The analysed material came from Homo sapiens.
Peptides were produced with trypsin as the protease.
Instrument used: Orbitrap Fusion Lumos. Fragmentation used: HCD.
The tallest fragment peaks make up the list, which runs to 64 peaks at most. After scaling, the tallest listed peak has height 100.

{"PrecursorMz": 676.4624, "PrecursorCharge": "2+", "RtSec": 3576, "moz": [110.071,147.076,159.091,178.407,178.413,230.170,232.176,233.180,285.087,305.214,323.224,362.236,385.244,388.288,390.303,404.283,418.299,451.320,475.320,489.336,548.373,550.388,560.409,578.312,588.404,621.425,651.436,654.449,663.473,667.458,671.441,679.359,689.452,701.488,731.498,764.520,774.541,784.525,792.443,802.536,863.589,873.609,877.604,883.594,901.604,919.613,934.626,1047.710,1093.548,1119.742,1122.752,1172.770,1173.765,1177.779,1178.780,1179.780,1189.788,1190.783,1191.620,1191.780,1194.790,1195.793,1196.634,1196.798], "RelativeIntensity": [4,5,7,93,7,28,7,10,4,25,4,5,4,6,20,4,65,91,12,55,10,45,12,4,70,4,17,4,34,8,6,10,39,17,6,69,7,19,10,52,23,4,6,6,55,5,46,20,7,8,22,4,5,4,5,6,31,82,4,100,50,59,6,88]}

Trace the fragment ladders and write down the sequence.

Precursor (2+) at m/z 676.4624: neutral mass 1350.910 Da.

y series, reading in from the C-terminus, initial value water plus a proton (19.018):
y1 451.320: +432.302 = K(+304.21)
y2 550.388: +99.068 = V
y3 663.473: +113.085 = L/I
y4 764.520: +101.047 = T
y5 863.589: +99.069 = V
y6 934.626: +71.037 = A
What is left from the last y ion to MH+: 417.29 = L/I with the terminal +304.21

b series (read from the N-terminus; start 1.007, a proton):
b1 418.299: +417.292 = L/I with the terminal +304.21
b2 489.336: +71.037 = A
b3 588.404: +99.068 = V
b4 689.452: +101.048 = T
b5 802.536: +113.084 = L/I
b6 901.604: +99.068 = V
Whole peptide (MH+, less water) minus the last b ion: 432.30 = K(+304.21)

The peptide in the match is (tmtpro)-LAVTLVK(tmtpro), at 1350.910 Da by calculation. The steps do not tell L from I, so the letters chosen there are not shown by the ladders.

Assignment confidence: 0.99
Fragment ions:
- 305.214: cleaved tag
- 385.244: AVTL internal
- 390.303: a1+
- 418.299: b1+
- 451.320: y1+
- 489.336: b2+
- 550.388: y2+
- 560.409: a3+
- 588.404: b3+
- 663.473: y3+
- 667.458: parent-H2O++
- 671.441: b4-H2O+
- 689.452: b4+
- 764.520: y4+
- 774.541: a5+
- 784.525: b5-H2O+
- 802.536: b5+
- 863.589: y5+
- 873.609: a6+
- 883.594: b6-H2O+
- 901.604: b6+
- 934.626: y6+